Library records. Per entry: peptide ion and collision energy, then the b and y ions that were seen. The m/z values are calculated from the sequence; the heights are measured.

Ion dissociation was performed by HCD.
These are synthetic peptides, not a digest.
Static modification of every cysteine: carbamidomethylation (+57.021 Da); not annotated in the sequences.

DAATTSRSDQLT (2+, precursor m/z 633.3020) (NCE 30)
120.066 ... 0.21 "y1", 187.071 ... 0.86 "b2", 233.150 ... 0.26 "y2", 258.108 ... 0.48 "b3"
359.156 ... 0.21 "b4", 361.208 ... 0.02 "y3", 453.202 ... 0.03 "b9²⁺", 460.204 ... 0.01 "b5"
517.231 ... 0.12 "b10²⁺", 573.773 ... 0.10 "b11²⁺", 703.337 ... 0.08 "b7", 719.368 ... 0.10 "y6"
790.369 ... 0.07 "b8", 806.400 ... 0.26 "y7", 905.396 ... 0.30 "b9", 907.448 ... 0.51 "y8"
1008.496 ... 0.52 "y9", 1033.454 ... 1.00 "b10", 1079.533 ... 0.17 "y10", 1146.539 ... 0.14 "b11"

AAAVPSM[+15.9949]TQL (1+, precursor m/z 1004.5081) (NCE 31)
143.081 ... 0.02 "b2", 214.119 ... 0.17 "b3", 260.160 ... 0.04 "y2", 313.187 ... 0.05 "b4"
361.208 ... 0.05 "y3", 508.244 ... 0.03 "y4", 595.276 ... 0.04 "y5", 692.328 ... 1.00 "y6"
745.355 ... 0.03 "b8", 791.397 ... 0.06 "y7", 873.413 ... 0.03 "b9"

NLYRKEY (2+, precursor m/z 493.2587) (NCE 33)
182.081 ... 0.24 "y1", 228.134 ... 0.09 "b2", 379.695 ... 0.09 "y5²⁺", 391.198 ... 0.01 "b3"
402.722 ... 0.23 "b6²⁺", 436.237 ... 0.22 "y6²⁺", 439.219 ... 0.05 "y3", 547.299 ... 0.04 "b4"
595.320 ... 0.19 "y4", 675.394 ... 0.11 "b5", 758.383 ... 1.00 "y5", 804.436 ... 0.08 "b6"
871.467 ... 0.13 "y6"

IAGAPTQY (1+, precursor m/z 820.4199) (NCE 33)
182.081 ... 0.02 "y1", 185.128 ... 0.06 "b2", 242.150 ... 0.26 "b3", 310.140 ... 0.34 "y2"
313.187 ... 0.11 "b4", 410.240 ... 0.02 "b5", 411.187 ... 0.14 "y3", 508.240 ... 1.00 "y4"
511.287 ... 0.02 "b6", 579.277 ... 0.05 "y5", 636.299 ... 0.02 "y6", 639.346 ... 0.04 "b7"
707.336 ... 0.02 "y7"

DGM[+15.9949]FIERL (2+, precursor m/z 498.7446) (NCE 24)
132.102 ... 0.05 "y1", 173.056 ... 0.05 "b2", 288.203 ... 0.21 "y2", 320.091 ... 0.60 "b3"
339.203 ... 0.01 "y5²⁺", 412.720 ... 0.44 "y6²⁺", 417.246 ... 0.66 "y3", 433.197 ... 0.16 "b7²⁺"
441.231 ... 0.09 "y7²⁺", 467.159 ... 0.18 "b4", 530.330 ... 0.64 "y4", 580.244 ... 0.08 "b5"
677.398 ... 1.00 "y5", 709.286 ... 0.02 "b6", 824.433 ... 0.03 "y6", 865.387 ... 0.03 "b7"

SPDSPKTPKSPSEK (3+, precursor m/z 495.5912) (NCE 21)
185.092 ... 0.25 "b2", 386.714 ... 0.12 "y7²⁺", 469.751 ... 0.12 "b9²⁺", 547.272 ... 0.12 "y5"
549.811 ... 0.25 "y10²⁺", 593.327 ... 0.38 "y11²⁺", 650.841 ... 1.00 "y12²⁺", 669.830 ... 0.38 "b13²⁺"

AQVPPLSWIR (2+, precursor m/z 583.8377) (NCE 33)
175.119 ... 0.04 "y1", 200.103 ... 0.87 "b2", 299.171 ... 0.11 "b3", 386.229 ... 0.17 "y6²⁺"
434.756 ... 1.00 "y7²⁺", 474.282 ... 0.01 "y3", 561.314 ... 0.06 "y4", 674.398 ... 0.04 "y5"
771.451 ... 0.28 "y6", 868.504 ... 0.97 "y7", 967.572 ... 0.18 "y8"

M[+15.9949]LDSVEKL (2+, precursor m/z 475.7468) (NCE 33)
132.102 ... 0.25 "y1", 260.197 ... 1.00 "y2", 261.127 ... 0.48 "b2", 376.154 ... 0.31 "b3"
389.239 ... 0.48 "y3", 463.186 ... 0.14 "b4", 488.308 ... 0.15 "y4", 562.254 ... 0.02 "b5"
575.340 ... 0.42 "y5", 690.367 ... 0.94 "y6", 803.451 ... 0.27 "y7"

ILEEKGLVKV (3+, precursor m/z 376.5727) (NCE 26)
118.086 ... 0.09 "y1", 227.175 ... 0.13 "b2", 246.181 ... 0.27 "y2", 322.229 ... 0.04 "y6²⁺"
345.250 ... 0.07 "y3", 386.750 ... 0.10 "y7²⁺", 451.271 ... 0.26 "y8²⁺", 507.813 ... 1.00 "y9²⁺"
515.355 ... 0.14 "y5", 643.450 ... 0.10 "y6", 670.377 ... 0.09 "b6", 772.493 ... 0.22 "y7"
901.535 ... 0.12 "y8"